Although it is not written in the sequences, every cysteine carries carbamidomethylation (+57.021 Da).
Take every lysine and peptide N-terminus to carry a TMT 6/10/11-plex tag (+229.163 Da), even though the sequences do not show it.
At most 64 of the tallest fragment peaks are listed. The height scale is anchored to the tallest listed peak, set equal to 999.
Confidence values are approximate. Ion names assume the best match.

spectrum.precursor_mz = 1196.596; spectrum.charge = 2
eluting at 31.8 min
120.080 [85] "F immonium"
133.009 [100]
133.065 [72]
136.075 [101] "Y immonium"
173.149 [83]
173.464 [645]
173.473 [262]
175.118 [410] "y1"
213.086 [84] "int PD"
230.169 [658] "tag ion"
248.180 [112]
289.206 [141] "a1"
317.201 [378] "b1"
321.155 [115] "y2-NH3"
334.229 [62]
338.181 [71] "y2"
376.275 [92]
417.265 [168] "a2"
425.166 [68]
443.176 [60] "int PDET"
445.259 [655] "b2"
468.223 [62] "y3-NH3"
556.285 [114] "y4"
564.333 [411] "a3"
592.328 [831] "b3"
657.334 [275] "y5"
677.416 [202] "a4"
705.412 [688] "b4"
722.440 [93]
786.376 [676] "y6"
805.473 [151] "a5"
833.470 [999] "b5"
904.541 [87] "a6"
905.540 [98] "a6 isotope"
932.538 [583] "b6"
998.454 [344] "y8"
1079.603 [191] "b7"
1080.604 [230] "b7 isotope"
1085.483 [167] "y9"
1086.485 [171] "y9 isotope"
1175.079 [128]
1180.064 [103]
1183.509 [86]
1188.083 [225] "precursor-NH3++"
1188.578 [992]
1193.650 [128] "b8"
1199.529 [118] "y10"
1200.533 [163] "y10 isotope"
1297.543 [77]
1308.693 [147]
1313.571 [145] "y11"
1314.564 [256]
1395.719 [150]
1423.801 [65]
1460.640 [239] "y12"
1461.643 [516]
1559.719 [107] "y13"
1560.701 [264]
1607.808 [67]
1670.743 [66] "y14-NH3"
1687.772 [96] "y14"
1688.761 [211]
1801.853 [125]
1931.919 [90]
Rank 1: SQFLQVFNNSPDETAFYR
Estimated confidence: 0.99
Not ruled out: none found
Formula: C106[13C]4H159N26[15N]O33
Calculated mass: 2391.1698 Da
Intensity explained: 68%
Bond coverage: 15 of 17
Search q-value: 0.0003
Organism: Chaetomium thermophilum
Precursor neutral mass: 2391.177 Da
Order not fixed by the main ion series: P11-D12, A15-F16

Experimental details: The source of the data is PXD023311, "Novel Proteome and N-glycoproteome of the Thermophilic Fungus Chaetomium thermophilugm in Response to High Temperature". In terms of species, the sample is from Thermochaetoides thermophila. Experimental condition: strain: CGMCC 3.17990; material: mycelium; medium: CCM medium; time: 3 days growth; temperature: 30, 50 and 55 °C mixed in one TMT set; fraction: 13. Proteins were digested with trypsin. Measured on Q Exactive Plus (HCD).